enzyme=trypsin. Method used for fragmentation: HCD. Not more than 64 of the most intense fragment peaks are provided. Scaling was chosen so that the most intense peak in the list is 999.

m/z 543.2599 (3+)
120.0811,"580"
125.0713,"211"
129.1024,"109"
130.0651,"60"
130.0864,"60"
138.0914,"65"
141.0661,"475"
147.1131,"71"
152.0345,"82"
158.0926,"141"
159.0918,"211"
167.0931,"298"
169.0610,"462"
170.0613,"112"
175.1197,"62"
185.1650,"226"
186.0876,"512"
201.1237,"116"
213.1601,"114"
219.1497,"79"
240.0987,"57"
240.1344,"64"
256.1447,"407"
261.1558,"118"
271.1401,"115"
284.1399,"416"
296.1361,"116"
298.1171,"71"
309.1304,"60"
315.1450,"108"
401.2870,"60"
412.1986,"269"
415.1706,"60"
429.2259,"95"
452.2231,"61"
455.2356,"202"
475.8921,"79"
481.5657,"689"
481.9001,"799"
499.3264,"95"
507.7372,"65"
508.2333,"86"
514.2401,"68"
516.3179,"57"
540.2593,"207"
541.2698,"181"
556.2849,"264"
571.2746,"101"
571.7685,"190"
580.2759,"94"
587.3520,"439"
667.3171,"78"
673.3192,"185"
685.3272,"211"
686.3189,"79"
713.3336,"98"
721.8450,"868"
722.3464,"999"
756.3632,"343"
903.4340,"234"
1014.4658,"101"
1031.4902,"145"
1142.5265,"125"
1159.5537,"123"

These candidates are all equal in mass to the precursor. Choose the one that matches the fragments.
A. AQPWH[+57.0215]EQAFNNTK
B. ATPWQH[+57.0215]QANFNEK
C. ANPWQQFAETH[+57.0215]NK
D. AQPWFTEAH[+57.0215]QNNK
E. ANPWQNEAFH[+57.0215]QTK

C.

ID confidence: 0.90
Ion assignments: y1 at 147.1131, y2 at 261.1558, y3 at 455.2356, y4 at 556.2849, y5 at 685.3272, y6 at 756.3632, y7 at 903.4340, y7^2+ at 452.2231, y8 at 1031.4902, y9 at 1159.5537, y9^2+ at 580.2759, y10^2+ at 673.3192, y11^2+ at 721.8450, y11^3+ at 481.5657, b2 at 186.0876, y1-H2O at 129.1024, y1-NH3 at 130.0864, y5-H2O at 667.3171, y8-NH3 at 1014.4658, y8-NH3^2+ at 507.7372, y9-NH3 at 1142.5265, y9-H2O^2+ at 571.2746, y9-NH3^2+ at 571.7685, y11-NH3^2+ at 713.3336, b2-NH3 at 169.0610, a2 at 158.0926, internal PW-CO at 256.1447, internal PW at 284.1399, internal TH[+57.0215] at 296.1361, internal H[+57.0215]N at 309.1304, internal WQ at 315.1450, internal PWQ at 412.1986, internal PWQQ at 540.2593, imm. F at 120.0811, imm. W at 159.0918, y11^3+ iso1 at 481.9001, y11^2+ iso1 at 722.3464